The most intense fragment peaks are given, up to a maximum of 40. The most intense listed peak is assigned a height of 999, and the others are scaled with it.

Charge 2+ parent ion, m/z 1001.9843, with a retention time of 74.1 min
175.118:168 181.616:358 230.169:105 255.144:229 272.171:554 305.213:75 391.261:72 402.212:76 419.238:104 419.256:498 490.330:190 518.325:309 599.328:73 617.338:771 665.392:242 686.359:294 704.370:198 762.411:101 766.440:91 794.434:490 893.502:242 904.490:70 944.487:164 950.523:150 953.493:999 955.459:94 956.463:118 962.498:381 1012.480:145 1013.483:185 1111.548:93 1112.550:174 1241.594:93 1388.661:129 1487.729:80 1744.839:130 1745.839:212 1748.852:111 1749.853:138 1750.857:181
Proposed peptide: [+304.2071]-NVFEVGPGDS[+79.9663]PTFPR [secure, 99%]
Modifications: a TMTpro tag on the N-terminus and phosphorylation on S10
Mass error: +0.9 ppm
Matched intensity: 56%
From protein: Mitogen-activated protein kinase kinase kinase 11 (MAP3K11, Q16584)
Peak identities:
175.118,y1
255.144,y2-NH3
272.171,y2
305.213,tag ion
391.261,a1
402.212,y3-NH3
419.238,y3
419.256,b1
490.330,a2
518.325,b2
599.328,y5-H2O
617.338,y5
665.392,b3
686.359,y6-H3PO4
766.440,a4
794.434,b4
893.502,b5
950.523,b6
955.459,y9-H3PO4
1012.480,y10-H3PO4
1111.548,y11-H3PO4

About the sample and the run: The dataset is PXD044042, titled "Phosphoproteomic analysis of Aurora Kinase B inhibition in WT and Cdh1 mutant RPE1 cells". The specimen is from Homo sapiens. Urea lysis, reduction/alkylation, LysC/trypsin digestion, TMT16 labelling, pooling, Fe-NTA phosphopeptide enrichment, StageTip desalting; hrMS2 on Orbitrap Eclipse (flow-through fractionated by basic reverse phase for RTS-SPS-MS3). Recorded for this sample: strain: RPE1; material: cells; tmt mix: wild type and Cdh1 mutant, barasertib and untreated. Digestion: trypsin. Setup: Orbitrap Eclipse, HCD.